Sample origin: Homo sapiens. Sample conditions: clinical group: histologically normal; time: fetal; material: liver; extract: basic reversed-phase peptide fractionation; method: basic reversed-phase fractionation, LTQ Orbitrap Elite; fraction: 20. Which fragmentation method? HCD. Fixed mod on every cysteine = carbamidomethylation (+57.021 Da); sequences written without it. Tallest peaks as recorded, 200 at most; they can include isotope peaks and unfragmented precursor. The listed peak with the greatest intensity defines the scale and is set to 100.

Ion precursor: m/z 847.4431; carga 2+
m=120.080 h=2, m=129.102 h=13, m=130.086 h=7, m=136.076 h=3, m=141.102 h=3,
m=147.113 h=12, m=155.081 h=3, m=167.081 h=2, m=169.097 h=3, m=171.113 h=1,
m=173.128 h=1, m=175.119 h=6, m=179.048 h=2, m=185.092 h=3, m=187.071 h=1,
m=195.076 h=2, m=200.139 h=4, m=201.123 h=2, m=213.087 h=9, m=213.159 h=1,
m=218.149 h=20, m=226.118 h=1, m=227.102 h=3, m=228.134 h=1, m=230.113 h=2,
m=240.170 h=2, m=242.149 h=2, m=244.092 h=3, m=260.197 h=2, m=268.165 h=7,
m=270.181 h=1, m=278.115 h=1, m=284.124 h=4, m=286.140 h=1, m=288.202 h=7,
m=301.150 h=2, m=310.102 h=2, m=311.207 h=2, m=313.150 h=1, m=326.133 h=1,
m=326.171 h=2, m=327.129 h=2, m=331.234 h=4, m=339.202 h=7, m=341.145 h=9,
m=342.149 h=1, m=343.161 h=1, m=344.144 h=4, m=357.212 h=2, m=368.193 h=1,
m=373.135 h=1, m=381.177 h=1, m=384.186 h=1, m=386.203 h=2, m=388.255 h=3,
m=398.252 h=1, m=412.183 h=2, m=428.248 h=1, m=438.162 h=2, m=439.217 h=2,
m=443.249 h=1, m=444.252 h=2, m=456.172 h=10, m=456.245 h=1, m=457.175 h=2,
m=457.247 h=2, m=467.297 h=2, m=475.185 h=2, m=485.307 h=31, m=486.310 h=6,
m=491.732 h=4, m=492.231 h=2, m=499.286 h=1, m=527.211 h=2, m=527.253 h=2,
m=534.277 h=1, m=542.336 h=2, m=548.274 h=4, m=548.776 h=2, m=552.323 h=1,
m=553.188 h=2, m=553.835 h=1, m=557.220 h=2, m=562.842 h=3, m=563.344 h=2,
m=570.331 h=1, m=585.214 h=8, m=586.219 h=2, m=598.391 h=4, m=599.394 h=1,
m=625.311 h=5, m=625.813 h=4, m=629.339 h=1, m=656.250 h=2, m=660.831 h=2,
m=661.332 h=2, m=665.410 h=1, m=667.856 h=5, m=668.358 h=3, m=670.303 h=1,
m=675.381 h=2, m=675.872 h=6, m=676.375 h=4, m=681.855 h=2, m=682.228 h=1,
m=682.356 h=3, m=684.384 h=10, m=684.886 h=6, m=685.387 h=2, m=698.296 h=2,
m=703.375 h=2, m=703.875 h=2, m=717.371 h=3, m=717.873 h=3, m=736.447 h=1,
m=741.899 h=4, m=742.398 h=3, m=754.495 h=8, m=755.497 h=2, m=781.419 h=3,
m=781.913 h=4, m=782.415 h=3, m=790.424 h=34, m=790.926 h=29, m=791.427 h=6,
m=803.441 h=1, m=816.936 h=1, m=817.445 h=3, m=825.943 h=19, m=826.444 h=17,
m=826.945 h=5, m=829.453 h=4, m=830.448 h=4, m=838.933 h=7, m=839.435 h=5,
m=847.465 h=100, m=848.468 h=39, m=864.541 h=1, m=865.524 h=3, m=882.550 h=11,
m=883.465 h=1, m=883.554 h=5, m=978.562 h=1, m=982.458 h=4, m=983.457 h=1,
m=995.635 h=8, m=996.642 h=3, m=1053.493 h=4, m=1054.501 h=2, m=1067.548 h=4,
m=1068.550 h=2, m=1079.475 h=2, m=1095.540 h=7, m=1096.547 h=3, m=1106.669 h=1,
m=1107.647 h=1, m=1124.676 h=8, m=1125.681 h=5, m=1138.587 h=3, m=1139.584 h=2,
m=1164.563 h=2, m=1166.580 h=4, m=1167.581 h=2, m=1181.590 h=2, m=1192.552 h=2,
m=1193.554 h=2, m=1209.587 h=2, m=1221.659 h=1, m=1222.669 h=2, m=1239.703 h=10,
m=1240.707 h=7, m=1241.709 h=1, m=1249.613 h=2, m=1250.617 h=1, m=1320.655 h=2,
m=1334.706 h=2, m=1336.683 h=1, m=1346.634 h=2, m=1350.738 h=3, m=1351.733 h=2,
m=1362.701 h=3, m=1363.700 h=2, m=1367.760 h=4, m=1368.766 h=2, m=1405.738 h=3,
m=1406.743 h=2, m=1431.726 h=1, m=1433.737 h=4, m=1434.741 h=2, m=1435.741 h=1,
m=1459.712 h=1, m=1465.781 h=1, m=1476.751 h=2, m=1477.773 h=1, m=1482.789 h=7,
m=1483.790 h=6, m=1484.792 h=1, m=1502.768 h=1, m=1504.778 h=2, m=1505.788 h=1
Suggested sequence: (+43.01)-APDQDEIQRLPGLAK
Posterior probability: 90%
Formula: C72H120N22O25
Calculated mass: 1692.8795 Da
Error: -4.6 ppm
Backbone bonds with an ion: 14 of 14
Observed mass: 1692.872 Da
Assigned peaks:
129.102: y1-18
130.086: y1-17
147.113: y1
155.081: int(PG)
171.113: int(GL)
185.092: int(PD-28)
200.139: y2-18
201.123: y2-17
213.087: int(PD)
218.149: y2
242.149: int(IQ)
244.092: int(DQ)
268.165: int(LPG)
327.129: b3
331.234: y3
339.202: int(PGLA)
341.145: int(PDQ)
342.149: int(PDQ) 13C
373.135: int(QDE)
388.255: y4
398.252: int(IQR)
438.162: b4-17
456.172: int(PDQD)
457.175: int(PDQD) 13C
485.307: y5
486.310: y5 13C
553.188: b5-17
553.835: y10-18^2
562.842: y10^2
563.344: y10^2 13C
585.214: int(PDQDE)
586.219: int(PDQDE) 13C
598.391: y6
599.394: y6 13C
675.381: y12-18^2
675.872: y12-17^2
676.375: y12-17^2 13C
682.228: b6-17
684.384: y12^2
684.886: y12^2 13C
685.387: y12^2 13C2
698.296: int(PDQDEI)
741.899: y13^2
742.398: y13^2 13C
754.495: y7
755.497: y7 13C
781.419: y14-18^2
781.913: y14-17^2
782.415: y14-17^2 13C
790.424: y14^2
790.926: y14^2 13C
791.427: y14^2 13C2
838.933: parent-17^2
839.435: parent-17^2 13C
865.524: y8-17
882.550: y8
883.554: y8 13C
995.635: y9
996.642: y9 13C
1079.475: b9-17
1106.669: y10-18
1107.647: y10-17
1124.676: y10
1125.681: y10 13C
1181.590: a10
1192.552: b10-17
1193.554: b10-17 13C
1209.587: b10
1222.669: y11-17
1239.703: y11
1240.707: y11 13C
1241.709: y11 13C2
1346.634: b12-17
1350.738: y12-17
1351.733: y12-17 13C
1367.760: y12
1368.766: y12 13C
1459.712: b13-17
1476.751: b13
1482.789: y13
1483.790: y13 13C
1484.792: y13 13C2